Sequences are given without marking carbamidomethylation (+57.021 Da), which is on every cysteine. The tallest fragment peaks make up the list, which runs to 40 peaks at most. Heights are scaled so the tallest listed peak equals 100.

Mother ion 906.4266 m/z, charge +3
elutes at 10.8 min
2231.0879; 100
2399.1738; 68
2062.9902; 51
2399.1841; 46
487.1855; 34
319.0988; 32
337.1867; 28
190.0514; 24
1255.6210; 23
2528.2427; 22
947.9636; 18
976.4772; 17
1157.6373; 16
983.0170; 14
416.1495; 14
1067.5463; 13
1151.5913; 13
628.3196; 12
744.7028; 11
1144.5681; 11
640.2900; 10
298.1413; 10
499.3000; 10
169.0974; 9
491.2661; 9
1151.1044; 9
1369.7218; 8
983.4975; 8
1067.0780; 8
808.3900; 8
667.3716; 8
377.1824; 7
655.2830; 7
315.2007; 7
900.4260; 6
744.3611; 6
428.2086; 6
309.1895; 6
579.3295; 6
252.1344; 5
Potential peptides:
1. (ac)-M(ox)EPAPAPAPATASPDPAPRS(ph)PAPSPAK - medium
2. (ac)-M(ox)EPAPAPAPATASPDPAPRSPAPS(ph)PAK - very low
Fragment ions under the best match:
2231.0879; 100 <y(23)>
2399.1738; 68 <y(25)>
2062.9902; 51 <y(21)>
2399.1841; 46 <?>
487.1855; 34 <b(4)>
319.0988; 32 <b(2)>
337.1867; 28 <int(PAPA)>
190.0514; 24 <b(1)>
1255.6210; 23 <y(12)>
2528.2427; 22 <y(26)>
947.9636; 18 <y(19)++>
976.4772; 17 <?>
1157.6373; 16 <y(12)-H3PO4>
983.0170; 14 <y(21)-H3PO4++>
416.1495; 14 <b(3)>
1067.5463; 13 <?>
1151.5913; 13 <?>
628.3196; 12 <y(12)++>
744.7028; 11 <?>
1144.5681; 11 <?>
640.2900; 10 <?>
298.1413; 10 <int(EPA)>
499.3000; 10 <?>
169.0974; 9 <int(PA)>
491.2661; 9 <?>
1151.1044; 9 <y(25)-H3PO4++>
1369.7218; 8 <y(14)-H3PO4>
983.4975; 8 <?>
1067.0780; 8 <y(23)-H3PO4++>
808.3900; 8 <?>
667.3716; 8 <y(7)>
377.1824; 7 <?>
655.2830; 7 <b(6)>
315.2007; 7 <y(3)>
900.4260; 6 <prec-H2O+++>
744.3611; 6 <?>
428.2086; 6 <?>
309.1895; 6 <?>
579.3295; 6 <y(12)-H3PO4++>
252.1344; 5 <?>

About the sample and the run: Recorded for this sample: organism: Hordeum vulgare; strain: Golden Promise; material: embryo; extract: phosphopeptide enrichment (HAMMOC, titania). Proteolysis: trypsin. MS instrument: TripleTOF 5600.